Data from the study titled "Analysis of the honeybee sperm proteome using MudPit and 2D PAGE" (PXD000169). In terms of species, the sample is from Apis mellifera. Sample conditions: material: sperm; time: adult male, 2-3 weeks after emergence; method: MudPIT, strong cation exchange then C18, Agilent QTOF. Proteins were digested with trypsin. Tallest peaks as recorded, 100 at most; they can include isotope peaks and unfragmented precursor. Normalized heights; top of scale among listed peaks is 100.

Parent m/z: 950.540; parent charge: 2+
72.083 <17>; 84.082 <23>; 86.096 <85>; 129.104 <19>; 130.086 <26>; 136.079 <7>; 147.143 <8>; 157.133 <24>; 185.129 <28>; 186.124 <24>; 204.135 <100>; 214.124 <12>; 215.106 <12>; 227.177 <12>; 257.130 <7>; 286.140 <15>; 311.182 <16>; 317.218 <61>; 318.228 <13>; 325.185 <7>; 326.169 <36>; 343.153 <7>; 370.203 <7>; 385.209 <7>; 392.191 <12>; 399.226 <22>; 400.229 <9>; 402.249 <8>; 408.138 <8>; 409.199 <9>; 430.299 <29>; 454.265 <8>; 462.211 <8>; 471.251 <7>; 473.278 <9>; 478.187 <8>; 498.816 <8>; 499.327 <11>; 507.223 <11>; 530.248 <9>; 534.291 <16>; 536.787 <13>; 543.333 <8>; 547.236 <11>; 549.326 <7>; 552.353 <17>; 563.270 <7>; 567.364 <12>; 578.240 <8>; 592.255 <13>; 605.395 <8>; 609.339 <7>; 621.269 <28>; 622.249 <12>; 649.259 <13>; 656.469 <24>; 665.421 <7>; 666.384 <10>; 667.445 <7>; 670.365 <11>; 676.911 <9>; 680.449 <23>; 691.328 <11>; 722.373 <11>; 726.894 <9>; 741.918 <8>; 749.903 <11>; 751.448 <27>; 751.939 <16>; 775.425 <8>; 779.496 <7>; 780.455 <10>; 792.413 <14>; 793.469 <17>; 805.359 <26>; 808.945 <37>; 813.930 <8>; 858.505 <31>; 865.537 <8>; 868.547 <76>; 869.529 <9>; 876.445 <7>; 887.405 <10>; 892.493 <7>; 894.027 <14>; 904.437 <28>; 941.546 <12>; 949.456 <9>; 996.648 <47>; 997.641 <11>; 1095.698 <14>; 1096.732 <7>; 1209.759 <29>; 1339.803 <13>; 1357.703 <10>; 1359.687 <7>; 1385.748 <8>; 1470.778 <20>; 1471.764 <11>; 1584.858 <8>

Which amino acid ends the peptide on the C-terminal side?
It is lysine (K).

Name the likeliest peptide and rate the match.
LAVDYENVKPDILLLGK (very high, 99%)

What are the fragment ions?
72.08  imm(V)
84.08  imm(K-NH3)
86.10  imm(L/I)
129.10  y1-H2O
130.09  y1-NH3
157.13  a2
185.13  b2
186.12  y2-H2O
204.14  y2
215.11  int. VD
227.18  int. IL
286.14  int. AVD
317.22  y3
326.17  int. PDI
399.23  b4
400.23  b4 isotope
408.14  int. DYE
430.30  y4
454.27  int. KPDI
471.25  int. ENVK
498.82  y9^2+
605.40  y11^2+
656.47  y6
665.42  int. PDILLL
670.37  b12-H2O^2+
691.33  b6
726.89  b13-H2O^2+
751.45  y13^2+
751.94  y13^2+ isotope
792.41  b14^2+
805.36  b7
808.95  y14^2+
858.51  y15^2+
868.55  y8
876.45  a8
887.41  b8-NH3
894.03  y16^2+
904.44  b8
941.55  precursor-H2O^2+
996.65  y9
997.64  y9 isotope
1095.70  y10
1209.76  y11
1357.70  b12
1470.78  b13
1471.76  b13 isotope

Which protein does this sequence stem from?
Ornithine aminotransferase, mitochondrial (410582, A0A7M7IW91), residues 326 to 342.

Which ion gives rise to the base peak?
The ion y2 accounts for m/z 204.135: the last 2 residues (GK), charge 1+.

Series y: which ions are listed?
y2, y3, y4, y6, y8, y9, y10, y11, y13, y14, y15 and y16.